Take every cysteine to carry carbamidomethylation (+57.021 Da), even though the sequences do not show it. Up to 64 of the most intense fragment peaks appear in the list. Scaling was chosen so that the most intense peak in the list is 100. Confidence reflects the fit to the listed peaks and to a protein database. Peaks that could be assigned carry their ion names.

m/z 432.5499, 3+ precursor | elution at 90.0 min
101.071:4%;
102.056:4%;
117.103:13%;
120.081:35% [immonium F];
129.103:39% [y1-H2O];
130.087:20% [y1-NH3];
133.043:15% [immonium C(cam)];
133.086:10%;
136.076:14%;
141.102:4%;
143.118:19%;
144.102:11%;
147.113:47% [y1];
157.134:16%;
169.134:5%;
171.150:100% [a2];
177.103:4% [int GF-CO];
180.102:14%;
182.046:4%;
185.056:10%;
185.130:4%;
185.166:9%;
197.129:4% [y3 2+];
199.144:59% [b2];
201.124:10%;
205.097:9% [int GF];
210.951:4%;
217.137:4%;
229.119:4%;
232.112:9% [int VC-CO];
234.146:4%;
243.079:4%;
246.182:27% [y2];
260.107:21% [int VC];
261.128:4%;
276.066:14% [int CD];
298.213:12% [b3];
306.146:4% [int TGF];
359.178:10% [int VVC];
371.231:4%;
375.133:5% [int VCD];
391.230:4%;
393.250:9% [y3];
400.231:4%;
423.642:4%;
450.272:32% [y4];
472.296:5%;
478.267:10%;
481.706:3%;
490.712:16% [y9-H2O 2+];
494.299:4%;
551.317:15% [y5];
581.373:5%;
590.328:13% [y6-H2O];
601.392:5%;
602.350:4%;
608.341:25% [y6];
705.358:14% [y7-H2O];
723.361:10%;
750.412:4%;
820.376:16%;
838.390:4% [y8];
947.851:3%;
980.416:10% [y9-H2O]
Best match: VVVCDN(+0.98)GTGFVK
Estimated probability: 99%
PTMs: deamidation on N6
Calculated monoisotopic mass: 1294.6227 Da
Backbone bonds with an ion: 9 of 11
Residues the ladder does not order: D5-N6

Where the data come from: Organism(s): Homo sapiens. Sample conditions: material: colorectal tissue, microdissected cells (FFPE); clinical group: adenoma. Digested with trypsin. Method used for fragmentation: HCD.